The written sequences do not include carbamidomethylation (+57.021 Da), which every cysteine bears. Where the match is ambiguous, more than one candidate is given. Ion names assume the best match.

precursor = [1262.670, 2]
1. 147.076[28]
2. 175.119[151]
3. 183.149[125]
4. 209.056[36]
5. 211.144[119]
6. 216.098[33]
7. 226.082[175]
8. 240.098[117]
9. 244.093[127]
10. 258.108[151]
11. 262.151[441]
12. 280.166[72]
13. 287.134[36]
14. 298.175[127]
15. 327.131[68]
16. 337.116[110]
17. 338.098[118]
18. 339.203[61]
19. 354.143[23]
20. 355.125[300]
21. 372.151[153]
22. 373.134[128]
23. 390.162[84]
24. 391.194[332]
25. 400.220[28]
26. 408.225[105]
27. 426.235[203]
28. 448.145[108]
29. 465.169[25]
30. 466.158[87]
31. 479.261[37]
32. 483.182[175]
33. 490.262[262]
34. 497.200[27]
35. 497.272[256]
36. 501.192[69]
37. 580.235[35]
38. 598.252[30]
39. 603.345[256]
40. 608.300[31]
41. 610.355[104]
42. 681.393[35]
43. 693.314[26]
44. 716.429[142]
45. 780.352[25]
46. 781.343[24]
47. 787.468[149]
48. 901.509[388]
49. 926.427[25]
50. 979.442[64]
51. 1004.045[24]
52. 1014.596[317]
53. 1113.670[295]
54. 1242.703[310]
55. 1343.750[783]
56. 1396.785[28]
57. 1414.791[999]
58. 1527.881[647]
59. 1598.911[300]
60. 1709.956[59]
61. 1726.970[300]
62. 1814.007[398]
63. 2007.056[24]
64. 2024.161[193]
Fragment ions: 175.12: y1, 262.15: y2, 391.19: y3, 490.26: y4, 603.35: y5, 716.43: y6, 787.47: y7, 901.51: y8, 1014.60: y9, 1113.67: y10, 1242.70: y11, 1343.75: y12, 1414.79: y13, 1527.88: y14, 1598.91: y15, 1726.97: y16, 1814.01: y17, 2024.16: y19, 244.09: b2, 373.13: b3, 501.19: b4, 598.25: b5, 926.43: b8, 1396.79: y13-H2O, 1709.96: y16-NH3, 226.08: b2-H2O, 355.13: b3-H2O, 483.18: b4-H2O, 580.24: b5-H2O, 693.31: b6-H2O, 780.35: b7-H2O, 781.34: b7-NH3, 979.44: b9-H2O, 216.10: a2, 183.15: internal PL-CO, 211.14: internal PL, 240.10: internal EQ-H2O, 258.11: internal EQ, 280.17: internal PLS-H2O, 287.13: internal SQA, 298.18: internal PLS, 339.20: internal QPL, 354.14: internal NEQ-H2O, 372.15: internal NEQ, 400.22: internal LSQA, 426.24: internal QPLS, 497.27: internal PLSQA, 610.36: internal PLSQAL
Candidates:
- ENEQPLSQALATEVINALLVESR (confident, 99%)
Elemental formula: C108H182N30O39
Cleavages seen: 21 of 22
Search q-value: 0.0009
Neutral mass: 2523.325 Da
Stretches of unproven order: E1-N2

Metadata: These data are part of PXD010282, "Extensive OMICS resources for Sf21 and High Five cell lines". Species in the dataset: Spodoptera frugiperda and Trichoplusia ni. Sample details: strain: Sf21; material: cells; extract: tryptic peptides, high pH reversed-phase prefractionated; method: MaxQuant Andromeda peak list, HCD FTMS. Digest: trypsin. These are deconvoluted peaks, so an ion of higher charge, the precursor included, can appear at its 1+ m/z.